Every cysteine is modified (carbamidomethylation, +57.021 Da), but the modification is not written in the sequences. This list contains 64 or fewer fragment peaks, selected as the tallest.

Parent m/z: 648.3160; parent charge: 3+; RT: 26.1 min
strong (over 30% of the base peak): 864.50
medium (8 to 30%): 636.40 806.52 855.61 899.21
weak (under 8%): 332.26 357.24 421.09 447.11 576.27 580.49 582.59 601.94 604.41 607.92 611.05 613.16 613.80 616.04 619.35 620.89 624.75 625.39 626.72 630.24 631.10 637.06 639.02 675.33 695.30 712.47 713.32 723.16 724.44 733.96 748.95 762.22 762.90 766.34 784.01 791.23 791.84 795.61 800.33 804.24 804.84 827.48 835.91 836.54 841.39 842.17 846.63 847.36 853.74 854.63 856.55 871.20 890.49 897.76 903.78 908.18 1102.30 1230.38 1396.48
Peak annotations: 332.26 y3 +ANK; 447.11 y4 +D; 576.27 y5 +E; 713.32 y6 +H; 357.24 y6^2+; 841.39 y7 +K; 611.05 y10^2+ +SYE; 733.96 y12^2+ +FV; 835.91 y14^2+ +FG; 864.50 y15^2+ +G; 748.95 b13^2+; 806.52 b14^2+ +D; 899.21 b16^2+ +AN; 855.61 y15-H2O^2+
ID: SKGFGFVSYEKHEDANK (0.99)
Calculated mass: 1941.9221 Da
Matched intensity: 52%
Cleavages seen: 10 of 16
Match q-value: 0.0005
Protein match: Polyadenylate-binding protein 4 (PABPC4, Q13310)
Position in protein: 230-246
Taxon: Homo sapiens
Stretches of unproven order: S1-K2, F4-G5, F6-V7, S8-E10, A15-N16

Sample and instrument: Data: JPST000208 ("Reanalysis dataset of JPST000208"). Sample species: Homo sapiens. The sample: material: cultured cells; health: colorectal cancer; mixed cell lines: SW480 (non-metastatic) and SW620 (metastatic). The proteins were cleaved with trypsin. The instrument in this experiment was LTQ Orbitrap Velos. The fragment scans are low resolution (about ±0.5 m/z).